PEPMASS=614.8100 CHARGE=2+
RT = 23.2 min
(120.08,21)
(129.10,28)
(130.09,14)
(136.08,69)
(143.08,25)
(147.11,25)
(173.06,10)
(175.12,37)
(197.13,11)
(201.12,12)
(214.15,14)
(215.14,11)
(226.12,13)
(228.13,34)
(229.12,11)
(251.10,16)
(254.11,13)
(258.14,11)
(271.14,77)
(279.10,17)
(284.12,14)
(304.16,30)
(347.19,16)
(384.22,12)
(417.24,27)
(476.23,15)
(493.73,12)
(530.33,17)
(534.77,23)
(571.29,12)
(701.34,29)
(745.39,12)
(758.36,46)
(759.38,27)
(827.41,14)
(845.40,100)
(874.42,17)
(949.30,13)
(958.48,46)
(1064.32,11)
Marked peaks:
mz,ion
147.11,y1+
347.19,y3+
476.23,y4+
701.34,y6+
758.36,y7+
845.40,y8+
958.48,y9+
143.08,b1+
271.14,b2+
384.22,b3+
129.10,y1-H2O+
130.09,y1-NH3+
258.14,y2-H2O+
534.77,y10-H2O++
254.11,b2-NH3+
201.12,internal-LS
226.12,internal-PQ
Matches:
1. [Carbamyl]-VQLSGPQEAEK: high, 99%
Modifications: carbamylation on the N-terminus
Calculated monoisotopic mass: 1227.6095 Da
Precursor mass error: -3.3 ppm
Matched intensity: 52%
Bond coverage: 8 of 10
Source protein: COP9 signalosome complex subunit 3 (COPS3, Q9UNS2)
Protein positions: 326-336
Protein's organism: Homo sapiens
Precursor neutral mass: 1227.605 Da

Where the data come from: The specimen is from Homo sapiens. Recorded for this sample: run type: fraction series; strain: HEK293; material: cells; dose: 1 mg peptide; fraction: 01. The peptides come from proteins digested with trypsin. Ion dissociation was performed by HCD.